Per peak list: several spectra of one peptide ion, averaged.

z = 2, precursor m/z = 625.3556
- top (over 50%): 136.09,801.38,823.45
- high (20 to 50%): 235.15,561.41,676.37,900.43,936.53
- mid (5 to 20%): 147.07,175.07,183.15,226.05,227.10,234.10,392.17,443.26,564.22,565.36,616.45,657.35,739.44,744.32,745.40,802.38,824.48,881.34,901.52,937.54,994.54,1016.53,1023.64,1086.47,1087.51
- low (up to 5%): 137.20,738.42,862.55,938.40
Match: LSLIFN[Deamidated]SVDIK, probability 0.99
Explained intensity: 39%
Protein: Pyrroloquinoline quinone transporter (pqqU, P76115)
Position in protein: 235-245
Taxon: Escherichia coli
Explained peaks: [(147.07, "y1"), (183.15, "b2-H2O"), (561.41, "y5"), (616.45, "precursor-H2O(2+)"), (676.37, "y6"), (823.45, "y7"), (824.48, "y7 isotope"), (936.53, "y8"), (937.54, "y8 isotope")]

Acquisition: The origin of the sample is Escherichia coli. Peptides were fragmented with HCD. Fragment masses are of low resolution, good to about 0.5 m/z.